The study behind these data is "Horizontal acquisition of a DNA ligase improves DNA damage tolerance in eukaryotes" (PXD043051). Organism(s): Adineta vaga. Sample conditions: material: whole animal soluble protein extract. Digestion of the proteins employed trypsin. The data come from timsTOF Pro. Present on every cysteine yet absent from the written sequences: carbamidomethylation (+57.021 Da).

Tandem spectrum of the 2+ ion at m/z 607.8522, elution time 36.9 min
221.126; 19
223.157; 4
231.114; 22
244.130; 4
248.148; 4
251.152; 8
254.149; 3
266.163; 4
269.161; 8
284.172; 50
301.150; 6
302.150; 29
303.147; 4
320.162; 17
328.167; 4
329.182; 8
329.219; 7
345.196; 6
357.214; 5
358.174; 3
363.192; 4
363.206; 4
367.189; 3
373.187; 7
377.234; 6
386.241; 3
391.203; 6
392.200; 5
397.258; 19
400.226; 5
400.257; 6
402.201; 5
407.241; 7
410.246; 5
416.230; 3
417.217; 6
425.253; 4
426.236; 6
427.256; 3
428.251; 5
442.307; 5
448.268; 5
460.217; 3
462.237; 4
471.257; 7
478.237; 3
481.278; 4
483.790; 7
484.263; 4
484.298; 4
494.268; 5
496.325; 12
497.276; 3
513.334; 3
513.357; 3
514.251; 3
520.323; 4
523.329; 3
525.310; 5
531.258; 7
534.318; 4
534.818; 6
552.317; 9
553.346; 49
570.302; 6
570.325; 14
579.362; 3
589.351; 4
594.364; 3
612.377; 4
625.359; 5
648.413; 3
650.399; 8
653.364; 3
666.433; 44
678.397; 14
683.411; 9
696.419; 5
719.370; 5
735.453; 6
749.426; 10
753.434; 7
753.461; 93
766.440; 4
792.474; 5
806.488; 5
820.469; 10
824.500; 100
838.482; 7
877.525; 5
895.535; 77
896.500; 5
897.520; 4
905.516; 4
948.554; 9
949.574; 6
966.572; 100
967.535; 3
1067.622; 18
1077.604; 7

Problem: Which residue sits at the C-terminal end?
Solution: K, lysine.

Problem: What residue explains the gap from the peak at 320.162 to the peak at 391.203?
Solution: The spacing comes out at 71.041. That corresponds to alanine (A), residue mass 71.037.

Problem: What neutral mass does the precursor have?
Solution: 1213.690 Da, i.e. (m/z − 1.00728) × 2.

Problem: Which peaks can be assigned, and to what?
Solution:
ion	m/z
a2	221.126
int. IH-CO	223.157
b2-H2O	231.114
int. TAA	244.130
int. IH	251.152
y2-H2O	266.163
y2	284.172
int. AAAS	301.150
b3-H2O	302.150
b3	320.162
int. ASLG	329.182
int. SLGV	357.214
a4	363.206
b4-H2O	373.187
y7²⁺	377.234
b4	391.203
y3	397.258
int. GVIH	407.241
y9²⁺	448.268
b5	462.237
y10²⁺	483.790
y4	496.325
y11-H2O²⁺	525.310
b6-H2O	531.258
y11²⁺	534.318
y5	553.346
y6	666.433
b8	719.370
y7-H2O	735.453
y7	753.461
y8-H2O	806.488
y8	824.500
y9-H2O	877.525
y9	895.535
y10-H2O	948.554
y10	966.572
y11	1067.622

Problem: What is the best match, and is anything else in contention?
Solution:
* FTAAASLGVIHK, near certain, 99%